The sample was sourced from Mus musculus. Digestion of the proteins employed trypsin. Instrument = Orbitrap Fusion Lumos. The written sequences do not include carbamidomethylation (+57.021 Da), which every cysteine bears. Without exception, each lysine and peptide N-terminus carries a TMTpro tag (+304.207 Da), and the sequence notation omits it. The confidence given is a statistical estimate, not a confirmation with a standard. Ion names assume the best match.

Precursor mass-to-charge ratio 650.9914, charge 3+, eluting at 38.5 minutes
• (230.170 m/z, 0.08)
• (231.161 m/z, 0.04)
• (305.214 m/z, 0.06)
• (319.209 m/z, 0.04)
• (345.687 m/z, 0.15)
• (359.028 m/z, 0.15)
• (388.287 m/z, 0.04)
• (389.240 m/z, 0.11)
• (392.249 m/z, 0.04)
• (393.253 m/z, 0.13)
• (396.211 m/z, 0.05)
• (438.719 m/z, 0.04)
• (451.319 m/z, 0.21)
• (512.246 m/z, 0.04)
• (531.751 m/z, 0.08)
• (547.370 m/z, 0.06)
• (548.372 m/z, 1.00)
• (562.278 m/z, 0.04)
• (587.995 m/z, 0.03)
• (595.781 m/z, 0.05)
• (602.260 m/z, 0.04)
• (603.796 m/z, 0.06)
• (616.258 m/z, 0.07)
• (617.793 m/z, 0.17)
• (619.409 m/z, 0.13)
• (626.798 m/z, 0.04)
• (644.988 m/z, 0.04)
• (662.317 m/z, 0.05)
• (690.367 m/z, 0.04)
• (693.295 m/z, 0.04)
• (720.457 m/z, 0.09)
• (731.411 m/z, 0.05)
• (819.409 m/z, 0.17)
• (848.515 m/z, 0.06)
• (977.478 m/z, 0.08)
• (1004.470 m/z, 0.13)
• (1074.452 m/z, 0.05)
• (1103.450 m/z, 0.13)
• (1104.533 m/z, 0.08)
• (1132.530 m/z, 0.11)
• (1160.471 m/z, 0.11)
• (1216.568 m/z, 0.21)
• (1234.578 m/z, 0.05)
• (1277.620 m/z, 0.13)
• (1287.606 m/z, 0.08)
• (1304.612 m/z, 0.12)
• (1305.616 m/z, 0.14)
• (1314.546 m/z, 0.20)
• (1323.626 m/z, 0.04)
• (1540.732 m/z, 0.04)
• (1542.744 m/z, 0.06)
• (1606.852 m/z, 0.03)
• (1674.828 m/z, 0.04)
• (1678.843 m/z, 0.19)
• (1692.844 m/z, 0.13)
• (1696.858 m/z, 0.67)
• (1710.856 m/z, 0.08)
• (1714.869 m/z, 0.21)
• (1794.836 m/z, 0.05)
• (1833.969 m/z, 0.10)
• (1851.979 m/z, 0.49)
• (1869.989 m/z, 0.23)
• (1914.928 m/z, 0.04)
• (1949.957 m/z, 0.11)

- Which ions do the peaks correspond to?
  231.161 (b1²⁺), 305.214 (intact tag), 345.687 (b3-H3PO4²⁺), 438.719 (b5-H3PO4²⁺), 451.319 (y1), 531.751 (b7-H3PO4²⁺), 548.372 (y2), 616.258 (b8²⁺), 617.793 (b9-H3PO4²⁺), 619.409 (y3), 644.988 (parent-H2O³⁺), 690.367 (b3-H3PO4), 693.295 (b10-H2O²⁺), 720.457 (y4), 819.409 (b4-H3PO4), 848.515 (y6), 1103.450 (b6), 1160.471 (b7), 1234.578 (b9-H3PO4), 1305.616 (b10-H3PO4), 1314.546 (b9-H2O)

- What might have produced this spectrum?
  #1 RCS(ph)EGEGATAPK	99%

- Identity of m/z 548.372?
  The peak at m/z 548.372 is y2: the last 2 residues (PK), charge 1+.

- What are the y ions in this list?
  y1, y2, y3, y4 and y6.

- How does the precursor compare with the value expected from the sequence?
  Computed m/z 650.9915, giving -0.2 ppm error.